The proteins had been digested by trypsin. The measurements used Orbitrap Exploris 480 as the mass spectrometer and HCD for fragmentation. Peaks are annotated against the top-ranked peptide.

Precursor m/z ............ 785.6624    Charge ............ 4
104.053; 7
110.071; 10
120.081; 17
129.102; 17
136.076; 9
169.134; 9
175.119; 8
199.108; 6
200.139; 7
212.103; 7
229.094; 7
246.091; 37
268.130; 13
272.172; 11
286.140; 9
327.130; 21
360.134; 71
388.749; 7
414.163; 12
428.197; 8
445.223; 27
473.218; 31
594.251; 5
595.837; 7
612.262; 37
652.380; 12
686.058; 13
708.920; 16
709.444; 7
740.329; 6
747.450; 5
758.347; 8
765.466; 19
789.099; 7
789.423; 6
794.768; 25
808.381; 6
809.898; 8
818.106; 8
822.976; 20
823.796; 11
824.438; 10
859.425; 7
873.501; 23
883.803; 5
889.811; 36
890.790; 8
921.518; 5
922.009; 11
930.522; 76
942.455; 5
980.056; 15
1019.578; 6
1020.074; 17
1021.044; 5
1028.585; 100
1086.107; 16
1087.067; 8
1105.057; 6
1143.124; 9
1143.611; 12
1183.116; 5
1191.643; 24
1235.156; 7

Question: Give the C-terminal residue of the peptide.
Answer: R, that is, arginine.

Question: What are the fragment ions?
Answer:
y1: 175.119
y6(2+): 388.749
y10(2+): 595.837
y11(2+): 652.380
y12(2+): 708.920
y13(2+): 765.466
y14(2+): 822.976
y15(2+): 873.501
y16(2+): 930.522
y17(2+): 980.056
y18(2+): 1028.585
y18(3+): 686.058
y20(2+): 1143.124
y21(2+): 1191.643
y21(3+): 794.768
y22(2+): 1235.156
y24(3+): 889.811
b2: 246.091
b3: 360.134
b4: 473.218
b7: 758.347
y16-H2O(2+): 921.518
y16-NH3(2+): 922.009
y18-H2O(2+): 1019.578
y18-NH3(2+): 1020.074
a4: 445.223
internal PT: 199.108
internal PN: 212.103
internal NN: 229.094
internal PTS-H2O: 268.130
internal PTS: 286.140
internal PND: 327.130
internal SPND: 414.163
internal PTSPND: 612.262
immonium M: 104.053
immonium F: 120.081

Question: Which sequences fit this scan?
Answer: MNNIPTSPNDPVNTDILLVAEDRIKGFR
Est. probability: 99%

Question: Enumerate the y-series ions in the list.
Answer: y1, y6, y10, y11, y12, y13, y14, y15, y16, y17, y18, y20, y21, y22 and y24.

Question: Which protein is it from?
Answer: Siroheme decarboxylase (Amuc_0542, B2UP10), residues 1 to 28.

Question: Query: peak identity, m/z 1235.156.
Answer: m/z 1235.156: y22(2+), the last 22 residues (SPNDPVNTDILLVAEDRIKGFR), charge 2+.

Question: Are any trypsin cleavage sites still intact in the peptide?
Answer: The number of missed sites is 2: after R23 and K25.